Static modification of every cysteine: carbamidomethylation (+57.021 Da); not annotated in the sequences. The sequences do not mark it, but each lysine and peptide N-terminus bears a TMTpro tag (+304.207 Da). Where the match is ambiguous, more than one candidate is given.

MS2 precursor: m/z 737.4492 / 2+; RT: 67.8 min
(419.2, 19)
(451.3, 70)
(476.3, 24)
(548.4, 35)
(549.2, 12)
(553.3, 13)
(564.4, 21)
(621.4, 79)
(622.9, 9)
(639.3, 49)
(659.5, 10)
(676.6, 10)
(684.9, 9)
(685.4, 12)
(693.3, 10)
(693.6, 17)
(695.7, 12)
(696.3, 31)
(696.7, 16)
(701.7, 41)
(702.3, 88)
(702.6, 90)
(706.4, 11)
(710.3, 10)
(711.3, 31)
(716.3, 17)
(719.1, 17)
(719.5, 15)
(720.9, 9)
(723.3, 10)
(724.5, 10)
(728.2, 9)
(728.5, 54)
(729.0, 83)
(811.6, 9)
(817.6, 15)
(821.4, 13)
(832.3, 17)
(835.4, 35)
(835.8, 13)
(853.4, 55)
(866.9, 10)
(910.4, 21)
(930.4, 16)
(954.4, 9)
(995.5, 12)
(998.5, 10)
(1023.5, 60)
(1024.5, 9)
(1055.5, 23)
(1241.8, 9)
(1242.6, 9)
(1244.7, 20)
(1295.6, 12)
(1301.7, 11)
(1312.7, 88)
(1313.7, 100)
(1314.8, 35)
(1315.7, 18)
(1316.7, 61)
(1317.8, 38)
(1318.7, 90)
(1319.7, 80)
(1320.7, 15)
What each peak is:
419.2: b1
451.3: y1
476.3: b2
564.4: y2
621.4: y3
639.3: b3
723.3: b4-NH3
728.5: precursor-H2O^2
817.6: y5-H2O
835.4: y5
853.4: b5
910.4: b6
998.5: y6
1023.5: b7
1024.5: b7 13C
1055.5: y7
First choice: NGYTLGLK
Match probability: 99%
Mods: only the fixed ones | Chemical formula: C55[13C]14H114N12[15N]4O18 | Calculated monoisotopic mass: 1472.8848 Da | Matched intensity: 30% | Cleavages seen: 6 of 7 | Protein's organism: Streptomyces formicae | Precursor neutral mass: 1472.884 Da | Order taken from the database: T4-L5

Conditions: The material is from Streptomyces formicae. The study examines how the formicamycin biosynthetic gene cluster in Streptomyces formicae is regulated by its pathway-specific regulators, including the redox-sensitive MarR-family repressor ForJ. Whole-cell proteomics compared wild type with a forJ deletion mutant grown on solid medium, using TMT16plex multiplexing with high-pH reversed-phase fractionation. Digestion protease: trypsin. Spectra were acquired by CID fragmentation; the instrument was Orbitrap Eclipse. Fragment m/z values are accurate only to about 0.5.